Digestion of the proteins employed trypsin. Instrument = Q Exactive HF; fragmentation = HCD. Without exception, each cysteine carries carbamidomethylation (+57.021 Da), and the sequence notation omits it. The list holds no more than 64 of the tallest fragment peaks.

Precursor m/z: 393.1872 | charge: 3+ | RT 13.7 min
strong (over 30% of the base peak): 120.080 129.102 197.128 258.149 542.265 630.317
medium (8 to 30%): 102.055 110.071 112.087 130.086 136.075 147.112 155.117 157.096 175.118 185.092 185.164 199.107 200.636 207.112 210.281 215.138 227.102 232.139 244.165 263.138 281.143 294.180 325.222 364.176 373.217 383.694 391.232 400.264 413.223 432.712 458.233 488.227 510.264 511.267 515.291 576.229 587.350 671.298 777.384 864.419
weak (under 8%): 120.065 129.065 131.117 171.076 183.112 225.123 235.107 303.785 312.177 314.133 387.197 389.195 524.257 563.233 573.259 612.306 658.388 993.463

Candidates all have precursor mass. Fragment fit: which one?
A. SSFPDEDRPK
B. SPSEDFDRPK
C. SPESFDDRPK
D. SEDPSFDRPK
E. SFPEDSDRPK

Answer: C

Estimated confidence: high
Interpreted peaks: immonium E = 102.055, immonium R-NH3 = 112.087, immonium F = 120.080, y1-H2O = 129.102, y1-NH3 = 130.086, y1 = 147.112, a2 = 157.096, b2 = 185.092, y3^2 = 200.636, y2 = 244.165, y4^2 = 258.149, b3 = 314.133, y9^3 = 364.176, y6^2 = 389.195, y3 = 400.264, y7^2 = 432.712, y8-H2O^2 = 488.227, y4 = 515.291, internal-PESFD = 576.229, y5-H2O = 612.306, y5 = 630.317, y6 = 777.384, y7 = 864.419, y8 = 993.463